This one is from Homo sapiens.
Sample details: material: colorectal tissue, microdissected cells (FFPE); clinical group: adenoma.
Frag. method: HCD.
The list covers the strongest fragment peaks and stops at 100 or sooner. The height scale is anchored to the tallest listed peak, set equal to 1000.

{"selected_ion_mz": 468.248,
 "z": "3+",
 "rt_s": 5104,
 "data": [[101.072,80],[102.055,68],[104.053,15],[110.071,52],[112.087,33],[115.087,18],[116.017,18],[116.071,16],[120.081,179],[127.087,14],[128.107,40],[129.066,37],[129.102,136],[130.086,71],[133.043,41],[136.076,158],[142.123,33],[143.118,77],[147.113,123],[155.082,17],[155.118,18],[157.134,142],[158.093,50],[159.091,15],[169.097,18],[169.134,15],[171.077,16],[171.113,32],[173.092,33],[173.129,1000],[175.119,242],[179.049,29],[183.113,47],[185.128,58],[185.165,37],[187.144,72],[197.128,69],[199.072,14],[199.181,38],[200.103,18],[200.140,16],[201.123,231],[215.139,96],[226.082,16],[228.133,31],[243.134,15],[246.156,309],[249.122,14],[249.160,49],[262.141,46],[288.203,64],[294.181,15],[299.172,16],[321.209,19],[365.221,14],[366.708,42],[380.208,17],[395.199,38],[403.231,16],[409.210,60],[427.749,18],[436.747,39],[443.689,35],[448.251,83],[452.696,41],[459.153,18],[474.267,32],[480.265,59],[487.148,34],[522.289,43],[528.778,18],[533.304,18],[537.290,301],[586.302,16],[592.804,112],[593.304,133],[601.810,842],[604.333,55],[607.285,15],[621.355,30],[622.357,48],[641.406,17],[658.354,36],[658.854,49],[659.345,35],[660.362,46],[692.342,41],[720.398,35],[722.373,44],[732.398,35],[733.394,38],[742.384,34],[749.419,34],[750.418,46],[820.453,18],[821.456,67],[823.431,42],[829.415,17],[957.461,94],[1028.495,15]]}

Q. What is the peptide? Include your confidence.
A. SLENSLREVEAR
Probability correct: 99%

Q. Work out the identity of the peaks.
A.
| m/z | ion |
|---|---|
| 173.129 | a2 |
| 601.810 | y10++ |
| 246.156 | y2 |
| 537.290 | y9++ |
| 175.119 | y1 |
| 201.123 | b2 |
| 593.304 | y10-H2O++ iso1 |
| 592.804 | y10-H2O++ |
| 215.139 | int LE-CO |
| 102.055 | immonium E |
| 480.265 | y8++ |
| 158.093 | y1-NH3 |
| 658.854 | y11++ iso1 |
| 183.113 | b2-H2O |
| 436.747 | y7++ |
| 658.354 | y11++ |
| 742.384 | y6-NH3 |
| 112.087 | immonium R-NH3 |
| 474.267 | y4 |
| 528.778 | y9-NH3++ |
| 427.749 | y7-H2O++ |
| 380.208 | y6++ |
| 243.134 | int LE |

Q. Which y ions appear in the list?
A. y1, y2, y4, y6, y7, y8, y9, y10 and y11.

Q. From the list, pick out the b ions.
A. b2.